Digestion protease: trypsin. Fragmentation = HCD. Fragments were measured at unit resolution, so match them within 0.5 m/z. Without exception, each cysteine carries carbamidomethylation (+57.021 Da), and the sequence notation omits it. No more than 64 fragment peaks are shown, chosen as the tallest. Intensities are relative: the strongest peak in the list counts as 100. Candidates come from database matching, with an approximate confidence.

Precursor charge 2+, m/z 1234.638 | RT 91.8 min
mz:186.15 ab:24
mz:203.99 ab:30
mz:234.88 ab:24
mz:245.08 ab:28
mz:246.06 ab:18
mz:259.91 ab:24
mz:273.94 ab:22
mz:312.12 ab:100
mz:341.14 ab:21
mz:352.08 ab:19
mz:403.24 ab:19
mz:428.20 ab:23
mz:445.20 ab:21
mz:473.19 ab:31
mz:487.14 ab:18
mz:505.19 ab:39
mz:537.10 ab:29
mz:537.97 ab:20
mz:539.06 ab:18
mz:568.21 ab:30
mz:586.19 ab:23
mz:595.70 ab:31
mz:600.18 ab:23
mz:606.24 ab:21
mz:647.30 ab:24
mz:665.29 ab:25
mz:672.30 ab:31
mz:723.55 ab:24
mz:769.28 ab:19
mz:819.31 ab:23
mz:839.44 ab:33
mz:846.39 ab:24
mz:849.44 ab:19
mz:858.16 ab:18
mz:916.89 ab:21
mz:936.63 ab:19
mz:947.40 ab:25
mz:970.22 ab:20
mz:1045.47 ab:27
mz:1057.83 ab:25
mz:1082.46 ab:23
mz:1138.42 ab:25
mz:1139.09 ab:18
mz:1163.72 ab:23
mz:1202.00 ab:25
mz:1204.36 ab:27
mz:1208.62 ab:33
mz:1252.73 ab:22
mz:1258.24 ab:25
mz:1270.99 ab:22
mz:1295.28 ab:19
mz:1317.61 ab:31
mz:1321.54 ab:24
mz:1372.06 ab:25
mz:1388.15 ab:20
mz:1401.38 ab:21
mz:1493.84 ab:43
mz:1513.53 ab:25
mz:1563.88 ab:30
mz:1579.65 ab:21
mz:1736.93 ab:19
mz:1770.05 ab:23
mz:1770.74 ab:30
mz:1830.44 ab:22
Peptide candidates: {"ILDEEVFEGDIQQLLLVSDHR": "90%"}
Mods: none
Chemical formula: C109H174N28O37
Monoisotopic mass: 2467.2595 Da
Observed mass: 2467.261 Da
Residues whose order the peaks leave open: I1-E5, G9-D10, Q12-L14, L15-D19, H20-R21
Peak identities: 312.12 = y2+; 600.18 = b5+; 839.44 = y7+; 846.39 = b7+; 947.40 = a8+; 1208.62 = y10+; 1321.54 = y11+; 1493.84 = y13+; 1770.05 = y15+